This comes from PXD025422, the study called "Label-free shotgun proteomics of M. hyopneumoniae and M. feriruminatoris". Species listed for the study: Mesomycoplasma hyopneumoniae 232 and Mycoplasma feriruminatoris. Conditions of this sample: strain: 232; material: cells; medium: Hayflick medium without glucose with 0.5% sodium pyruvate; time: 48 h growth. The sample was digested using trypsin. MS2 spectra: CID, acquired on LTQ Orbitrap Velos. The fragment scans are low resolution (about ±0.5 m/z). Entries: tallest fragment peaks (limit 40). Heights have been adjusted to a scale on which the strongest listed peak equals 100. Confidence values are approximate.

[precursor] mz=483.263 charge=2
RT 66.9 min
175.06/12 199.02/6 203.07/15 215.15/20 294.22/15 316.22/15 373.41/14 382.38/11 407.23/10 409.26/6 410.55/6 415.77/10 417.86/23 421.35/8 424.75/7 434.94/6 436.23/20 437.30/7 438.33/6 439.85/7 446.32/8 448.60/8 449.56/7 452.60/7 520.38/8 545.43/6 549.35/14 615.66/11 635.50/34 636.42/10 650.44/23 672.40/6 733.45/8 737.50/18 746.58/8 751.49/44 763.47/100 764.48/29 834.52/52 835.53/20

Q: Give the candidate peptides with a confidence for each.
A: MAQDLLFK
Confidence: very likely, 90%
Runners-up: none close

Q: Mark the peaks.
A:
- y2+, 294.22
- y3+, 407.23
- y4+, 520.38
- y5+, 635.50
- y6+, 763.47
- y6++, 382.38
- y7+, 834.52
- y7++, 417.86
- b2+, 203.07
- b4+, 446.32
- b6+, 672.40
- y6-H2O++, 373.41
- a2+, 175.06
- y5+ M+1, 636.42
- y6+ M+1, 764.48
- y7+ M+1, 835.53

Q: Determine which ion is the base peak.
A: That peak, m/z 763.47, is y6+: the last 6 residues (QDLLFK), charge 1+.

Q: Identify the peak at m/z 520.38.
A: The identity of the m/z 520.38 peak is y4+: the last 4 residues (LLFK), charge 1+.

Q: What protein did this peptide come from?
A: Uncharacterized protein (mhp539, Q600B7, Mesomycoplasma hyopneumoniae), residues 352 to 359.